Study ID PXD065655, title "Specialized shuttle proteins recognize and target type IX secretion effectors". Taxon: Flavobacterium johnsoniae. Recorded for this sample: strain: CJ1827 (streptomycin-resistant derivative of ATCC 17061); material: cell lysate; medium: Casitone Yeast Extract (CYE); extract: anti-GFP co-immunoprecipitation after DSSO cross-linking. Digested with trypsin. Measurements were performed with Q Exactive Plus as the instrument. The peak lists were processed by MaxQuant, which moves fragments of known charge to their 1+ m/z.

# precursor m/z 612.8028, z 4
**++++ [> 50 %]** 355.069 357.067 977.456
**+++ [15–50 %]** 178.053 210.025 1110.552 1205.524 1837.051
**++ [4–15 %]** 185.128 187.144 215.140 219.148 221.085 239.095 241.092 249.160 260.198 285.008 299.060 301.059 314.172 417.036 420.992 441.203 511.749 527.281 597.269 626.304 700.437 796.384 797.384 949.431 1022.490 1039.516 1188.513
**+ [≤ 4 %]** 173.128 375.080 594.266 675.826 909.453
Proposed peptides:
1. NDKHNFQLTVTGAPQWH[+57.0215]NQR, 0.35
Neutral mass: 2447.182 Da
Peaks accounted for:
mz,ion
511.749,y7^2
594.266,y4-NH3
626.304,y10^2
797.384,y5
1022.490,y7